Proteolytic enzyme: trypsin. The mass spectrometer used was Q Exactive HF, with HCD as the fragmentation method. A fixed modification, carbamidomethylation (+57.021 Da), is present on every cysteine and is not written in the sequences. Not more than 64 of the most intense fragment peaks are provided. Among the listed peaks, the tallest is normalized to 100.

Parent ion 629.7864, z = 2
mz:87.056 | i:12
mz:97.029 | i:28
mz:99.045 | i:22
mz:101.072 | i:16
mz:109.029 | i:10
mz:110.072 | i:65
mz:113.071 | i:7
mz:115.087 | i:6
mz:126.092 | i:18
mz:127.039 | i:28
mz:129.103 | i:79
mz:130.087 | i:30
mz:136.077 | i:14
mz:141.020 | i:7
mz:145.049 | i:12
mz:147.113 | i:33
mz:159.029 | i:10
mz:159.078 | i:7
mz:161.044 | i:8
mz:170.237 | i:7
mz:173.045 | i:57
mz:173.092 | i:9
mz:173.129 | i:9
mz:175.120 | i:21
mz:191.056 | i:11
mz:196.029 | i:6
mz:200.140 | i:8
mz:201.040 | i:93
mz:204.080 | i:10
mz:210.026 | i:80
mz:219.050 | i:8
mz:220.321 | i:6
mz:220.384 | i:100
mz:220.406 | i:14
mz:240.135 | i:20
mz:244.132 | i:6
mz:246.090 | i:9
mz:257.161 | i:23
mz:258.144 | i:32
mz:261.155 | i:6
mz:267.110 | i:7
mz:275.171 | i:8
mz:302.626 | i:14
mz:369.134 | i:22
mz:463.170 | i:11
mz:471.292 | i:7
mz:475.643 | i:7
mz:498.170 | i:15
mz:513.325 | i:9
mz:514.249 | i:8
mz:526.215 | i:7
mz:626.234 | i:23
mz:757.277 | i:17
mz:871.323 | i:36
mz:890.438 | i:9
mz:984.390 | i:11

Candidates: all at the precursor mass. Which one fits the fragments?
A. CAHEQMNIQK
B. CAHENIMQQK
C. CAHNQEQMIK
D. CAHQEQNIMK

Final answer: A, CAHEQMNIQK. Matched b and y fragment ions: 10 for A, 7 for B, 4 for C and 5 for D.

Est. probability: 0.99
Interpreted peaks:
m/z 147.11: y1
m/z 275.17: y2
m/z 890.44: y7
m/z 514.25: y8++
m/z 369.13: b3
m/z 498.17: b4
m/z 626.23: b5
m/z 757.28: b6
m/z 871.32: b7
m/z 984.39: b8
m/z 129.10: y1-H2O
m/z 130.09: y1-NH3
m/z 257.16: y2-H2O
m/z 258.14: y2-NH3
m/z 204.08: a2
m/z 87.06: imm. N
m/z 101.07: imm. Q
m/z 110.07: imm. H